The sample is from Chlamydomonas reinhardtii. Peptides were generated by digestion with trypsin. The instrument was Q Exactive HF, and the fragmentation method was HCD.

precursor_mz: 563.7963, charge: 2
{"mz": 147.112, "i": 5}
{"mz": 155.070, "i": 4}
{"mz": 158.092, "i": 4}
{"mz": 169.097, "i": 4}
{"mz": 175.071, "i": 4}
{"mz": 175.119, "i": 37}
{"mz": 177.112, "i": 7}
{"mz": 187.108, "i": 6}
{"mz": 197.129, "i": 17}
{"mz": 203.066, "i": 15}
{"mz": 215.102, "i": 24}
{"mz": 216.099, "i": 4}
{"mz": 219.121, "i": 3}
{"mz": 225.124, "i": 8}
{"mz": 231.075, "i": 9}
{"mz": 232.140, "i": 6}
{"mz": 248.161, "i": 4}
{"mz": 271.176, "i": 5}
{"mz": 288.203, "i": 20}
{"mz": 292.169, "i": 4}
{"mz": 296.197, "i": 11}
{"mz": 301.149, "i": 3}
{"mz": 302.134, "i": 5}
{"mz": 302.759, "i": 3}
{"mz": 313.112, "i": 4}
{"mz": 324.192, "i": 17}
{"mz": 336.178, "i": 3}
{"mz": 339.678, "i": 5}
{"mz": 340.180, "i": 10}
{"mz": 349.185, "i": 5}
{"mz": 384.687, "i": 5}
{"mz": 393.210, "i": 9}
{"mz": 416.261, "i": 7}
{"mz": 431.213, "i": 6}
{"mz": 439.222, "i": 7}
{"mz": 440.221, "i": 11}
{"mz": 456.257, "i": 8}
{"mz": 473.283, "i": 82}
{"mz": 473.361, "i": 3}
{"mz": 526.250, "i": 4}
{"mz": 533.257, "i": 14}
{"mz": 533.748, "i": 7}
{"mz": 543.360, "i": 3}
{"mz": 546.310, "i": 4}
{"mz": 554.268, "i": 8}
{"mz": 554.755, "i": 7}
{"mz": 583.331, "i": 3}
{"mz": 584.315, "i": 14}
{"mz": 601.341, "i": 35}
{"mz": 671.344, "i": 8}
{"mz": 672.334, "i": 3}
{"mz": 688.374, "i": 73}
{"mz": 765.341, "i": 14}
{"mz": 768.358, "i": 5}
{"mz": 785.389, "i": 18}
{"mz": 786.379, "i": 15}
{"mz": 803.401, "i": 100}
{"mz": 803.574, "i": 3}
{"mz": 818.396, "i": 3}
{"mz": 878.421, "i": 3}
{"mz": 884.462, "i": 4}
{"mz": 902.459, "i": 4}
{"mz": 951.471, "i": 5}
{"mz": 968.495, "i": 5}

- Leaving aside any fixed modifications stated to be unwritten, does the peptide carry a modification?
  Yes, this peptide carries cyclisation to pyroglutamate on the N-terminus.

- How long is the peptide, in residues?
  Residues: 10.

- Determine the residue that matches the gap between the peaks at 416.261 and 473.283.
  Observed 57.022, residue mass 57.021, matched to glycine (G).

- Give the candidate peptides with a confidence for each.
  #1 (pyro)-QLVDSQGQLR (confident)

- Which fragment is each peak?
  158.092 y1-NH3+ | 175.071 internal DS-CO | 175.119 y1+ | 187.108 internal VD-CO | 197.129 a2+ | 203.066 internal DS | 215.102 internal VD | 216.099 internal SQ | 225.124 b2+ | 271.176 y2-NH3+ | 288.203 y2+ | 296.197 a3+ | 302.134 internal VDS | 324.192 b3+ | 336.178 y6-NH3++ | 416.261 y3+ | 439.222 b4+ | 456.257 y4-NH3+ | 473.283 y4+ | 526.250 b5+ | 584.315 y5-NH3+ | 601.341 y5+ | 671.344 y6-NH3+ | 688.374 y6+ | 785.389 y7-H2O+ | 786.379 y7-NH3+ | 803.401 y7+ | 884.462 y8-H2O+

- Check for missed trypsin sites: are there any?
  No missed cleavages.

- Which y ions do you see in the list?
  y1, y2, y3, y4, y5, y6 and y7.